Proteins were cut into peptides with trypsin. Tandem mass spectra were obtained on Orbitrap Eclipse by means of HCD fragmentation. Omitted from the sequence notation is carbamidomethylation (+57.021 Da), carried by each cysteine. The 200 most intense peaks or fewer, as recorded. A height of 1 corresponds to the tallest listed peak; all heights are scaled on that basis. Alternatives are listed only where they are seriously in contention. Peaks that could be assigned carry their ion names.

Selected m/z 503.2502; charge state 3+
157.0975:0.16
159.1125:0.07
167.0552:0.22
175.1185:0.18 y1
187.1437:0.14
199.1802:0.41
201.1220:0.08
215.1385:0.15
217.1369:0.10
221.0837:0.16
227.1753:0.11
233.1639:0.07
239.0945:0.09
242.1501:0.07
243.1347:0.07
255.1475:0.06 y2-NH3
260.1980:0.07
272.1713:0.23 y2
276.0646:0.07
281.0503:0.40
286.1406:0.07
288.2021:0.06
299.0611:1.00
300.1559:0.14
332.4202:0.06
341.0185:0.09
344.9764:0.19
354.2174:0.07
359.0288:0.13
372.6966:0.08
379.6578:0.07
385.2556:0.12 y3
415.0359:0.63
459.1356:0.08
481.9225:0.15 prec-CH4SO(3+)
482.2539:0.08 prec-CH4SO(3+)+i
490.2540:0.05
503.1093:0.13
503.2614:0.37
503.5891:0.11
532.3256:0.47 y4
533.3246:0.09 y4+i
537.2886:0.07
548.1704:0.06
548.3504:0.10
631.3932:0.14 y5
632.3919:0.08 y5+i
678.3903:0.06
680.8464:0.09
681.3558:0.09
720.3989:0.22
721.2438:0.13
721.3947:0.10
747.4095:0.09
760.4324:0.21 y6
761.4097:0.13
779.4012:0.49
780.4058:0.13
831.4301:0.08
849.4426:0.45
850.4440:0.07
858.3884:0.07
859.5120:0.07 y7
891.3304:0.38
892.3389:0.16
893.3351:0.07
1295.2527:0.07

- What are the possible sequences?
  M[+15.9949]DEEKVEVFLPR
Confidence: 99%

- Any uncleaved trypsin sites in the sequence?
  1; cleavage was missed after K5.

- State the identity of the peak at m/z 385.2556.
  What appears at m/z 385.2556 is y3, namely the last 3 residues (LPR), charge 1+.

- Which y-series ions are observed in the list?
  y1, y2, y3, y4, y5, y6 and y7.